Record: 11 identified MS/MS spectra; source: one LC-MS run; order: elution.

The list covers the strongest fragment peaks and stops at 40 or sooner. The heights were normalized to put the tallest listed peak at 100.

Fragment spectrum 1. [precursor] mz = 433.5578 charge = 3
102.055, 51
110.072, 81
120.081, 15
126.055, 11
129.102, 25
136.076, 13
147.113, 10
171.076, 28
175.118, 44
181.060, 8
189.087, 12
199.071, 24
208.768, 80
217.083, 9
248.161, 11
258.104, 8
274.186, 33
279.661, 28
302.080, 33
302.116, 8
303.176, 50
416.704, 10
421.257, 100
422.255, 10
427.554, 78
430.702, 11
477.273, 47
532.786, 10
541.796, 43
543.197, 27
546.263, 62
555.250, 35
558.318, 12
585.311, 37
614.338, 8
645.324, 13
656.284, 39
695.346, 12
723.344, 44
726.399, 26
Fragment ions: 175.118 [y1+] | 274.186 [y2+] | 421.257 [y3+] | 558.318 [y4+] | 279.661 [y4++] | 726.399 [y6+] | 477.273 [y8++] | 541.796 [y9++] | 585.311 [y10++] | 217.083 [b2+] | 532.786 [y9-H2O++] | 199.071 [b2-H2O+] | 555.250 [b5-H2O+] | 723.344 [b7-H2O+] | 430.702 [b8-H2O++] | 102.055 [a1+] | 189.087 [a2+] | 427.554 [p-H2O+++] | 110.072 [immonium H] | 120.081 [immonium F]
Best hit: ESEARPAHFVR
Probability correct: 99%
Not ruled out: none
Error: -0.9 ppm
Cleavages seen: 8 of 10
From protein: Cd(2+)-exporting ATPase (BSQ50_11965, A0A3Q8CE83)
Protein positions: 212-222
Species: Liquorilactobacillus nagelii

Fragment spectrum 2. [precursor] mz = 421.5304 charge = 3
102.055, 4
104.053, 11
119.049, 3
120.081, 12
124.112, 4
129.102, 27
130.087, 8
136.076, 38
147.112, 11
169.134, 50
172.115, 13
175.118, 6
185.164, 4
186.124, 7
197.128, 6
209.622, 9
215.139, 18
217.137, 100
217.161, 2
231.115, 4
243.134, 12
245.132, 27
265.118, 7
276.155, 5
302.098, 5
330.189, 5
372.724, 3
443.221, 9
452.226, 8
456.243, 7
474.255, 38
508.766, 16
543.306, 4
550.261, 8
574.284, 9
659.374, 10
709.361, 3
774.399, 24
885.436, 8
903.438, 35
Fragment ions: 147.112 [y1+] | 709.361 [y5+] | 550.261 [y8++] | 129.102 [y1-H2O+] | 130.087 [y1-NH3+] | 265.118 [a2+] | 102.055 [immonium E] | 120.081 [immonium F] | 136.076 [immonium Y]
Best hit: YEFNNEYRK
Probability correct: 90%
Not ruled out: none
Error: -2.7 ppm
Cleavages seen: 3 of 8
Further peaks fit a co-eluting peptide: IMIEDGKPTEK, 3+, precursor 420.89. Ions: 245.132 [b2+] | 276.155 [y2+] | 474.255 [y4+] | 659.374 [y6+] | 774.399 [y7+] | 903.438 [y8+]

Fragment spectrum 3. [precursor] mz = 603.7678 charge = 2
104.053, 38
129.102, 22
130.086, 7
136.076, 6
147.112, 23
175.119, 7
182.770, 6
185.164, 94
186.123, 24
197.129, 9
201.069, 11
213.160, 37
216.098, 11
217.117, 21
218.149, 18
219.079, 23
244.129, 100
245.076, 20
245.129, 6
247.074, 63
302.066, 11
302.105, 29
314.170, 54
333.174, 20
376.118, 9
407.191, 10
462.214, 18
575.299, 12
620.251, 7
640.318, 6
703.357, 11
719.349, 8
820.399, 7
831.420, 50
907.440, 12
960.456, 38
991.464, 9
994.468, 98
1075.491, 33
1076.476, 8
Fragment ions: 147.112 [y1+] | 218.149 [y2+] | 333.174 [y3+] | 462.214 [y4+] | 575.299 [y5+] | 703.357 [y6+] | 831.420 [y8+] | 960.456 [y9+] | 1075.491 [y10+] | 247.074 [b2+] | 376.118 [b3+] | 129.102 [y1-H2O+] | 130.086 [y1-NH3+] | 219.079 [a2+] | 104.053 [immonium M]
Best hit: MDEGAQIEDAK
Probability correct: 99%
Not ruled out: none
Error: -2.0 ppm
Cleavages seen: 9 of 10
From protein: Histidine phosphatase family protein (BSQ49_07110, A0A3Q8CDI3)
Protein positions: 133-143
Species: Liquorilactobacillus hordei

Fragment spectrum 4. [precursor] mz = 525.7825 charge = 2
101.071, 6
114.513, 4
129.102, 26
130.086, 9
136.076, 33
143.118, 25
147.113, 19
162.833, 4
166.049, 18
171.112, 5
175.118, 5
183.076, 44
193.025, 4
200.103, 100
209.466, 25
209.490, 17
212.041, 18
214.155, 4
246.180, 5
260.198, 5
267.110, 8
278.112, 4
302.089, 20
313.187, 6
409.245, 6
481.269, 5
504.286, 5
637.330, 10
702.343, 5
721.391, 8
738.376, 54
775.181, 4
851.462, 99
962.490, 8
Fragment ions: 147.113 [y1+] | 246.180 [y2+] | 409.245 [y3+] | 637.330 [y5+] | 738.376 [y6+] | 851.462 [y7+] | 200.103 [b2+] | 313.187 [b3+] | 129.102 [y1-H2O+] | 130.086 [y1-NH3+] | 962.490 [y8-NH3+] | 183.076 [b2-NH3+] | 278.112 [internal NY] | 101.071 [immonium Q] | 136.076 [immonium Y]
Best hit: AQLTNNYVK
Probability correct: 99%
Not ruled out: none
Error: -0.1 ppm
Cleavages seen: 6 of 8
From protein: Amidase (BSQ49_01180, A0A3Q8CWX7)
Protein positions: 101-109
Species: Liquorilactobacillus hordei

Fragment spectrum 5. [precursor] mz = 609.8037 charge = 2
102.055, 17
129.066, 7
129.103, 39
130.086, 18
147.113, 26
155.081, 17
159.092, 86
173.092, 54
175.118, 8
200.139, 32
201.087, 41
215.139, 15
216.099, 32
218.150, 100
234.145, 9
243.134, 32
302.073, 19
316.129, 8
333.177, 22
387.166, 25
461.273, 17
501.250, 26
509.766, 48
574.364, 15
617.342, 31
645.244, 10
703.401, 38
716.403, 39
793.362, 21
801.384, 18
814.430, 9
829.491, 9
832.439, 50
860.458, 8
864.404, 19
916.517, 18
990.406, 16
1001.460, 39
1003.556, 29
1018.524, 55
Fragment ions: 147.113 [y1+] | 218.150 [y2+] | 333.177 [y3+] | 461.273 [y4+] | 574.364 [y5+] | 703.401 [y6+] | 832.439 [y7+] | 1018.524 [y8+] | 509.766 [y8++] | 201.087 [b2+] | 387.166 [b3+] | 645.244 [b5+] | 1001.460 [b8+] | 129.103 [y1-H2O+] | 130.086 [y1-NH3+] | 200.139 [y2-H2O+] | 814.430 [y7-H2O+] | 501.250 [y8-NH3++] | 173.092 [a2+] | 215.139 [internal EL-CO] | 243.134 [internal EL] | 316.129 [internal EW] | 102.055 [immonium E] | 159.092 [immonium W]
Best hit: AEWEELKDAK
Probability correct: 99%
Not ruled out: none
Error: +0.0 ppm
Cleavages seen: 8 of 9
From protein: Phosphoenolpyruvate-protein phosphotransferase (BSQ49_08745, A0A3Q8CYZ1)
Protein positions: 253-262
Species: Liquorilactobacillus hordei
Further peaks fit a co-eluting peptide: TNSSLVNTNIR, 2+, precursor 609.82. Ions: 175.118 [y1+] | 216.099 [b2+] | 716.403 [y6+] | 829.491 [y7+] | 916.517 [y8+] | 1003.556 [y9+]

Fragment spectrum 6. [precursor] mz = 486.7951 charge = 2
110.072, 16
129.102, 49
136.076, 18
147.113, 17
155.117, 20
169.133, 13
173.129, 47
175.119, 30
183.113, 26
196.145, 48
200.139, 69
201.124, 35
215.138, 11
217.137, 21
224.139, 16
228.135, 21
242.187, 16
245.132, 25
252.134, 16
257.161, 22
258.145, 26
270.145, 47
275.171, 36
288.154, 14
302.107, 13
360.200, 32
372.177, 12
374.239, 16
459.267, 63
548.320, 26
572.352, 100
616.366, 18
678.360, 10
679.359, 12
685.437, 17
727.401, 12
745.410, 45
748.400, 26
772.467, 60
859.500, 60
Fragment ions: 175.119 [y1+] | 360.200 [y3+] | 459.267 [y4+] | 572.352 [y5+] | 685.437 [y6+] | 772.467 [y7+] | 859.500 [y8+] | 201.124 [b2+] | 288.154 [b3+] | 183.113 [b2-H2O+] | 270.145 [b3-H2O+] | 173.129 [a2+]
Best hit: ISSIIVANR
Probability correct: 99%
Not ruled out: none
Error: -0.8 ppm
Cleavages seen: 7 of 8
From protein: UDP-glucose 6-dehydrogenase (BSQ49_04655, A0A3Q8CBX4)
Protein positions: 382-390
Species: Liquorilactobacillus hordei

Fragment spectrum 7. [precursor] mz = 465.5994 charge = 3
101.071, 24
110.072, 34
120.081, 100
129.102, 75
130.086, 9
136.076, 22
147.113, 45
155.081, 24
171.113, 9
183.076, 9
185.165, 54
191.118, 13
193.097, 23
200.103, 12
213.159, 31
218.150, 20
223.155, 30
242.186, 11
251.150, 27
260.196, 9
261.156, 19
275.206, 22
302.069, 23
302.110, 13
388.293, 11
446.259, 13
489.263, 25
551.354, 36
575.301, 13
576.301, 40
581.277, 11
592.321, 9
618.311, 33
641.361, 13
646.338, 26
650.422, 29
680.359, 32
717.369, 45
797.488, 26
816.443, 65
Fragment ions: 147.113 [y1+] | 275.206 [y2+] | 388.293 [y3+] | 551.354 [y4+] | 650.422 [y5+] | 797.488 [y6+] | 200.103 [b2+] | 129.102 [y1-H2O+] | 130.086 [y1-NH3+] | 183.076 [b2-NH3+] | 581.277 [b6-NH3+] | 101.071 [a1+] | 120.081 [immonium F] | 136.076 [immonium Y]
Best hit: QAAQQAFVYLKK
Probability correct: 99%
Not ruled out: none
Error: +3.3 ppm
Cleavages seen: 7 of 11
From protein: Flavocytochrome c (BSQ49_00605, A0A3S6QLQ7)
Protein positions: 452-463
Species: Liquorilactobacillus hordei

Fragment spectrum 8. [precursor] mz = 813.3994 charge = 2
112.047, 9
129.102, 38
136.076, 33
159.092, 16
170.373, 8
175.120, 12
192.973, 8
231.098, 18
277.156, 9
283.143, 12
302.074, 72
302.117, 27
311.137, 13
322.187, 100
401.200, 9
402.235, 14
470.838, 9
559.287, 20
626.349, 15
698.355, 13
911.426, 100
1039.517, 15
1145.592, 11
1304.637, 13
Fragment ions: 175.120 [y1+] | 322.187 [y2+] | 911.426 [y7+] | 1039.517 [y8+] | 698.355 [y11++] | 231.098 [b2+] | 401.200 [b4+] | 159.092 [immonium W]
Best hit: TELGWKPEFTDFR
Probability correct: 99%
Not ruled out: none
Error: -2.6 ppm
Cleavages seen: 6 of 12
From protein: dTDP-glucose 4,6-dehydratase (BSQ49_04020, A0A3Q8CK14)
Protein positions: 297-309
Species: Liquorilactobacillus hordei

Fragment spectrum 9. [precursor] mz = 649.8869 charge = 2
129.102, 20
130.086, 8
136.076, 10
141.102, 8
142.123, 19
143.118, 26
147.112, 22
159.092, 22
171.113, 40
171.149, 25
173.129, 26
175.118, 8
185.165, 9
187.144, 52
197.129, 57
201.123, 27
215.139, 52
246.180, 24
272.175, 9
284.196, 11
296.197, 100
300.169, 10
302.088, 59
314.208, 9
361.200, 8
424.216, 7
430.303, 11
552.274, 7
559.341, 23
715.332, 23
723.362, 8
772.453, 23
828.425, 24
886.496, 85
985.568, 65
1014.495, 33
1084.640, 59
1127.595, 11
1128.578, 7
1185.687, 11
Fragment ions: 147.112 [y1+] | 246.180 [y2+] | 430.303 [y4+] | 559.341 [y5+] | 772.453 [y7+] | 886.496 [y8+] | 985.568 [y9+] | 1084.640 [y10+] | 1185.687 [y11+] | 215.139 [b2+] | 314.208 [b3+] | 129.102 [y1-H2O+] | 130.086 [y1-NH3+] | 197.129 [b2-H2O+] | 296.197 [b3-H2O+] | 187.144 [a2+] | 173.129 [internal TV-CO] | 201.123 [internal TV]
Best hit: ITVVNNVEALVK
Probability correct: 99%
Not ruled out: none
Error: -1.0 ppm
Cleavages seen: 9 of 11
From protein: Dihydrofolate reductase (BSQ49_06330, A0A3S6QQ76)
Protein positions: 78-89
Species: Liquorilactobacillus hordei
Further peaks fit a co-eluting peptide: AVIWLYQYNK, 2+, precursor 649.35. Ions: 171.113 [b2+] | 284.196 [b3+] | 424.216 [y3+] | 552.274 [y4+] | 828.425 [y6+] | 1127.595 [y8+]

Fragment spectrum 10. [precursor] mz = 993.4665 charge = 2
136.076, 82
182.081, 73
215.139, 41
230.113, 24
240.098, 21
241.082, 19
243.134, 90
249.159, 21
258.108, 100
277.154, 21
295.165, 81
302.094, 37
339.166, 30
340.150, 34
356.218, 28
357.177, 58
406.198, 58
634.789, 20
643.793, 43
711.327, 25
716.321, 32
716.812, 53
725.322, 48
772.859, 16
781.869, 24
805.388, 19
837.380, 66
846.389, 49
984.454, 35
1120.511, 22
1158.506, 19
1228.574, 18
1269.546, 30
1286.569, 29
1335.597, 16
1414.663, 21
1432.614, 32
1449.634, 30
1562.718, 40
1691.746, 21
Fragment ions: 182.081 [y1+] | 295.165 [y2+] | 1228.574 [y9+] | 1414.663 [y10+] | 258.108 [b2+] | 357.177 [b3+] | 1158.506 [b9+] | 1286.569 [b10+] | 643.793 [b10++] | 1449.634 [b11+] | 725.322 [b11++] | 1562.718 [b12+] | 781.869 [b12++] | 1691.746 [b13+] | 846.389 [b13++] | 277.154 [y2-H2O+] | 406.198 [y3-H2O+] | 240.098 [b2-H2O+] | 241.082 [b2-NH3+] | 339.166 [b3-H2O+] | 340.150 [b3-NH3+] | 1269.546 [b10-NH3+] | 634.789 [b10-H2O++] | 1432.614 [b11-NH3+] | 716.321 [b11-H2O++] | 716.812 [b11-NH3++] | 772.859 [b12-H2O++] | 837.380 [b13-H2O++] | 230.113 [a2+] | 984.454 [p-H2O++] | 215.139 [internal LE-CO] | 243.134 [internal LE] | 356.218 [internal LEL] | 136.076 [immonium Y]
Best hit: QEVSQWERDQYLELY
Probability correct: 99%
Not ruled out: none
Error: +0.9 ppm
Cleavages seen: 10 of 14
From protein: Glutamine synthetase (BSQ49_07685, A0A3Q8CEV0)
Protein positions: 433-447
Species: Liquorilactobacillus hordei

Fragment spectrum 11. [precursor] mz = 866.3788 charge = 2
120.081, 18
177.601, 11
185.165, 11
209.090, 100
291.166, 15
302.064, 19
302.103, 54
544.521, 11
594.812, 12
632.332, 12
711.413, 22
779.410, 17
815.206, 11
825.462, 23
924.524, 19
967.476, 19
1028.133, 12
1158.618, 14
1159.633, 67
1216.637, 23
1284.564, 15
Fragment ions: 291.166 [y3+] | 632.332 [y7+] | 779.410 [y8+] | 967.476 [y10+] | 1284.564 [y13+] | 120.081 [immonium F]
Best hit: GNFEGMEGMFGNGLSGK
Probability correct: 90%
Not ruled out: none
Error: +2.2 ppm
Cleavages seen: 5 of 16
From protein: Signal recognition particle protein (ffh, A0A3Q8CKH7)
Protein positions: 433-449
Species: Liquorilactobacillus hordei

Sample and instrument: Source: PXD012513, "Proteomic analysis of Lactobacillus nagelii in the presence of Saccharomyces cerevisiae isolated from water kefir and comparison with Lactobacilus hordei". The sample: organism: Liquorilactobacillus hordei; strain: TMW 1.1822; material: whole culture cells; treatment: none (single culture); time: 10 hour; medium: water kefir medium. The proteins underwent trypsin digestion. Instrument and fragmentation method: Q Exactive HF, HCD.